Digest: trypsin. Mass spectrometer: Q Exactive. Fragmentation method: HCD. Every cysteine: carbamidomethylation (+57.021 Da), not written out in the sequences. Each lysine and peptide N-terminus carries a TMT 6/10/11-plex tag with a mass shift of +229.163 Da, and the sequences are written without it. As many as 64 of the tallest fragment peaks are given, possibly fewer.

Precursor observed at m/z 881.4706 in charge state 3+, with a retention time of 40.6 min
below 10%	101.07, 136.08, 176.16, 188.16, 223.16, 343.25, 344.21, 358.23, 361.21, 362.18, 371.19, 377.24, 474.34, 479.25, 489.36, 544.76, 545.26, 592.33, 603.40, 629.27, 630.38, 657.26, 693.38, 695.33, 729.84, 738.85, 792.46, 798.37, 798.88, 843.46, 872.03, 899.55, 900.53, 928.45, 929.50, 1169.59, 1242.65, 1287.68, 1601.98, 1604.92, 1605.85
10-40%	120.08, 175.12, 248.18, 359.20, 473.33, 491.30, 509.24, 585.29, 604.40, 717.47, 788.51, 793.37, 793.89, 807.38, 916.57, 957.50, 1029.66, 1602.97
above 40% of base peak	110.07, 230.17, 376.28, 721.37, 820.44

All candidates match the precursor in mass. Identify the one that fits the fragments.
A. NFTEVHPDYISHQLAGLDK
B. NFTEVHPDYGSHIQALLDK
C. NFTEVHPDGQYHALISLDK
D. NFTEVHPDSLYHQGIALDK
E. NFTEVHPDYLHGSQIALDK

(B)
The number of matched b and y ions is 12 for A, 18 for B, 12 for C, 13 for D and 14 for E.

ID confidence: confident
Annotation:
mz,ion
101.07,immonium Q
110.07,immonium H
120.08,immonium F
136.08,immonium Y
230.17,whole tag
344.21,b1
376.28,y1
479.25,b6++
491.30,y2
585.29,b8++
592.33,b3
657.26,int. PDYGSH
693.38,a4
695.33,b10++
717.47,y4
721.37,b4
729.84,b11-H2O++
738.85,b11++
788.51,y5
798.88,b12-NH3++
807.38,b12++
820.44,b5
843.46,y13++
916.57,y6
929.50,a6
957.50,b6
1029.66,y7
1169.59,b8